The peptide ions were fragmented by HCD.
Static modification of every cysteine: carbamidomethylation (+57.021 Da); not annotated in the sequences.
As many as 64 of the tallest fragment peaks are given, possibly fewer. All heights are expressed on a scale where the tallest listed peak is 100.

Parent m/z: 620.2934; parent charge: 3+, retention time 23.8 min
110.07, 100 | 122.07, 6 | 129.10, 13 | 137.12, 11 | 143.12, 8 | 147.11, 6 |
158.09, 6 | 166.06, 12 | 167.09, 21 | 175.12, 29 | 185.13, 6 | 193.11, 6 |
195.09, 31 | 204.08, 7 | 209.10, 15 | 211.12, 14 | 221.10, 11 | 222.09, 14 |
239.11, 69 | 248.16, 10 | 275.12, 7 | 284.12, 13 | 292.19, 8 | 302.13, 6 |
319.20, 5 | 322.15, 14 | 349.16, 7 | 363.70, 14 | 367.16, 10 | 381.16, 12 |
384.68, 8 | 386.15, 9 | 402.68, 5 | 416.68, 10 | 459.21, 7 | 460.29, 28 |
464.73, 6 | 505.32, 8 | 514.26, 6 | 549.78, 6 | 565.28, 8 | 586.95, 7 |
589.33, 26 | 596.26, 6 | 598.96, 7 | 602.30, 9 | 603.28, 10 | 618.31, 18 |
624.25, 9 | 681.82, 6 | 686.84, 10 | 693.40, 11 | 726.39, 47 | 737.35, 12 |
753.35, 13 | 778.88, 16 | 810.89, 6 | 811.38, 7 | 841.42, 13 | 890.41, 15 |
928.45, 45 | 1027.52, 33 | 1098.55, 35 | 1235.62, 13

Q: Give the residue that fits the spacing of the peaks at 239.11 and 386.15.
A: Taking the difference yields 147.04, in agreement with methionine (M) with oxidation, residue mass 147.04.

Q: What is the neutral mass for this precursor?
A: Taking the proton mass 1.00728 off the m/z and then multiplying by 3 gives 1857.858 Da.

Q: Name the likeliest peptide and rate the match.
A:
* THM[Oxidation]THHAVSDHEATLR: 99%

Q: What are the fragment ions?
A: y1+ at 175.12 | y4+ at 460.29 | y5+ at 589.33 | y6+ at 726.39 | y6++ at 363.70 | y7+ at 841.42 | y8+ at 928.45 | y8++ at 464.73 | y9+ at 1027.52 | y9++ at 514.26 | y10+ at 1098.55 | y10++ at 549.78 | y11+ at 1235.62 | y11++ at 618.31 | y12++ at 686.84 | y14++ at 810.89 | b2+ at 239.11 | b3+ at 386.15 | b5+ at 624.25 | b6++ at 381.16 | b7++ at 416.68 | y1-NH3+ at 158.09 | y14-CH4SO++ at 778.88 | b2-H2O+ at 221.10 | b3-CH4SO+ at 322.15 | a2+ at 211.12 | a5+ at 596.26 | precursor-CH4SO+++ at 598.96 | int. HA at 209.10 | int. HH at 275.12 | int. VSD-H2O at 284.12 | int. VSD at 302.13 | imm H at 110.07

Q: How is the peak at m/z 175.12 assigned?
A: m/z: 175.12 | Ion: y1+ | Description: the last residue (R), charge 1+

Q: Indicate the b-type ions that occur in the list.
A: b2, b3, b5, b6 and b7.

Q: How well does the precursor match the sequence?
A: Theory gives m/z 620.2920; the error is then +2.3 ppm.

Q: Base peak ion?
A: The signal at m/z 110.07 corresponds to imm H, namely the immonium ion of histidine.